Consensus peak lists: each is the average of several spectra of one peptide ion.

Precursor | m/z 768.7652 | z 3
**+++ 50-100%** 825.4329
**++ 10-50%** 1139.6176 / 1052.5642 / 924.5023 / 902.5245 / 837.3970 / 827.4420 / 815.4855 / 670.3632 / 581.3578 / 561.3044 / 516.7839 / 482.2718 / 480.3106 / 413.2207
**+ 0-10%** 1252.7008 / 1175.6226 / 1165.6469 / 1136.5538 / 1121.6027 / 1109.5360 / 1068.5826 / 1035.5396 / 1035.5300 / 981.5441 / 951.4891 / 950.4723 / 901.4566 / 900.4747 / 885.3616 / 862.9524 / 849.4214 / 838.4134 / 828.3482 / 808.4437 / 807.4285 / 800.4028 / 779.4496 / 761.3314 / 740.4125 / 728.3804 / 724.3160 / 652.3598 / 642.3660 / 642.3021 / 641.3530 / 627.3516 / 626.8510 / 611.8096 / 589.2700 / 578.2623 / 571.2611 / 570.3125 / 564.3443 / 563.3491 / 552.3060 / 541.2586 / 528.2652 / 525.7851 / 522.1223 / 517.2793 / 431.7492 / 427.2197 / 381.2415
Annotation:
* 427.2197 = y4
* 528.2652 = y5 +T
* 641.3530 = y6 +L
* 728.3804 = y7 +S
* 825.4329 = y8 +P
* 413.2207 = y8^2
* 924.5023 = y9 +V
* 1052.5642 = y10 +Q
* 1165.6469 = y11 +L
* 381.2415 = b4
* 480.3106 = b5 +V
* 581.3578 = b6 +T
* 779.4496 = b8 +PT
* 981.5441 = b10 +TT
* 1068.5826 = b11 +S
* 1139.6176 = b12 +A
* 1252.7008 = b13 +L
* 807.4285 = y8-H2O
* 1035.5396 = y10-NH3
* 563.3491 = b6-H2O
* 1121.6027 = b12-H2O
* 564.3443 = b6-H2O+i
* 642.3660 = y6+i
* 808.4437 = y8-H2O+i
Potential peptides:
1. PVIAVTPTTTSALQVPSLTSLAH | 99%
Modifications: none
Elemental formula: C103H174N26O33
Calculated monoisotopic mass: 2303.2737 Da

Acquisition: The sample was sourced from Zea mays. Ion dissociation was performed by CID.